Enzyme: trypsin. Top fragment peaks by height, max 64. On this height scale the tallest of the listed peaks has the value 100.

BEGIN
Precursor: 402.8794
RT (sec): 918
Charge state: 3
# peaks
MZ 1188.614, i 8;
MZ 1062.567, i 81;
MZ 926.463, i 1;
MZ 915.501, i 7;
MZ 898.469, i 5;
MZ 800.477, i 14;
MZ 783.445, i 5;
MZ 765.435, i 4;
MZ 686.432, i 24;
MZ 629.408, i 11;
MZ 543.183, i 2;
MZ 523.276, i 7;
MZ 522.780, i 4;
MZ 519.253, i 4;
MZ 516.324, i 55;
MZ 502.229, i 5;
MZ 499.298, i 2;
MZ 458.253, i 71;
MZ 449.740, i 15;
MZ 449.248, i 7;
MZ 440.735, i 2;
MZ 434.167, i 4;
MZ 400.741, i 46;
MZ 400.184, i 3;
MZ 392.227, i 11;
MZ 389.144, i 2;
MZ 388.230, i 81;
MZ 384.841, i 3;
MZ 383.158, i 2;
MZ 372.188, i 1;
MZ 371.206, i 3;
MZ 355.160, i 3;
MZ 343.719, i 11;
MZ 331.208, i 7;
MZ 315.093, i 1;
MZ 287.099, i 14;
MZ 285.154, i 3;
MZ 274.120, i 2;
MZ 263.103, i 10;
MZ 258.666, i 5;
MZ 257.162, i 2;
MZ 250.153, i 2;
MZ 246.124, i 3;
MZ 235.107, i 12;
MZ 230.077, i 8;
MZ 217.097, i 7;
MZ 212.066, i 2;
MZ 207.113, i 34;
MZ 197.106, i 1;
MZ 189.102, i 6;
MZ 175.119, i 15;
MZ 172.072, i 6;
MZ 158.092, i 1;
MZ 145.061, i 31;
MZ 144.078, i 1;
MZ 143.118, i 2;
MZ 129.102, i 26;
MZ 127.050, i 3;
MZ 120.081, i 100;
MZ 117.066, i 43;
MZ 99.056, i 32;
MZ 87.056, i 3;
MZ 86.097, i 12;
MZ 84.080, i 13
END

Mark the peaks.
120.081: F immonium; 388.230: y4; 1062.567: y10; 458.253: y9++; 516.324: y5; 400.741: y8++; 117.066: a2; 207.113: int SF-CO; 145.061: b2; 686.432: y7; 449.740: y9-NH3++; 175.119: y1; 287.099: int DNG; 800.477: y8; 84.080: K-NH3 immonium; 86.097: L/I immonium; 235.107: int SF; 629.408: y6; 392.227: y8-NH3++; 343.719: y7++; 263.103: int FD; 230.077: int DN; 523.276: y10-NH3++; 217.097: int SF-H2O; 331.208: y3; 915.501: y9; 449.248: y9-H2O++; 172.072: int NG; 898.469: y9-NH3; 258.666: y5++; 783.445: y8-NH3; 522.780: y10-H2O++; 434.167: int FDNG; 285.154: int NGL; 127.050: b2-H2O; 87.056: N immonium; 371.206: y4-NH3; 400.184: int DNGL; 499.298: y5-NH3; 389.144: b4-H2O; 250.153: y5-NH3++; 257.162: y2-NH3; 274.120: b3-H2O; 158.092: y1-NH3; 144.078: int NG-CO

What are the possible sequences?
GSFDNGLKGGVR (confident, 99%)

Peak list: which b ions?
b2.

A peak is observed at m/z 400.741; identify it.
At m/z 400.741: y8++, corresponding to the last 8 residues (NGLKGGVR), charge 2+.

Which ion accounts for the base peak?
Peak at m/z 120.081, assigned F immonium: the immonium ion of phenylalanine.

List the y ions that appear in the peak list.
y1, y3, y4, y5, y6, y7, y8, y9 and y10.